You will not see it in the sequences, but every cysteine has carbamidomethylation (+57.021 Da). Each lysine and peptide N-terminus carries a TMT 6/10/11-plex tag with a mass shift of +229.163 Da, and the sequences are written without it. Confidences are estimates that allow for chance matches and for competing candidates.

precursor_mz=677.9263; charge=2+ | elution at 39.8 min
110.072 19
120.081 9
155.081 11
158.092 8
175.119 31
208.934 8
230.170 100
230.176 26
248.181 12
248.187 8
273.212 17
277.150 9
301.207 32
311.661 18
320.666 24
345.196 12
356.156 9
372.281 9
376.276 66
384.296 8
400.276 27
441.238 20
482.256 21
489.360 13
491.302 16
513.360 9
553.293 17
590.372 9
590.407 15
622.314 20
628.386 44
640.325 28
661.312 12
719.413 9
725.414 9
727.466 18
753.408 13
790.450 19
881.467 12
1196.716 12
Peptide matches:
1. AVIDHTIK | 99%
Molecular formula: C56[13C]8H109N13[15N]2O16; Calculated monoisotopic mass: 1353.8386 Da; Intensity explained: 47%; From protein: Peroxisomal bifunctional enzyme (EHHADH, Q08426); Stretches of unproven order: none
Marked peaks: intact tag 230.17 | y1 376.28 | b4 628.39 | b1 301.21 | b2 400.28 | H immonium 110.07 | y4 727.47 | a1 273.21 | y3 590.41 | y2 489.36 | a2 372.28 | b3 513.36

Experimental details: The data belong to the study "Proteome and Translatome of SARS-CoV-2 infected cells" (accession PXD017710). Sample origin: Homo sapiens. Recorded for this sample: run type: fraction series; material: cells; fraction: 5. The proteins had been digested by trypsin. The instrument was Q Exactive HF, and the fragmentation method was HCD.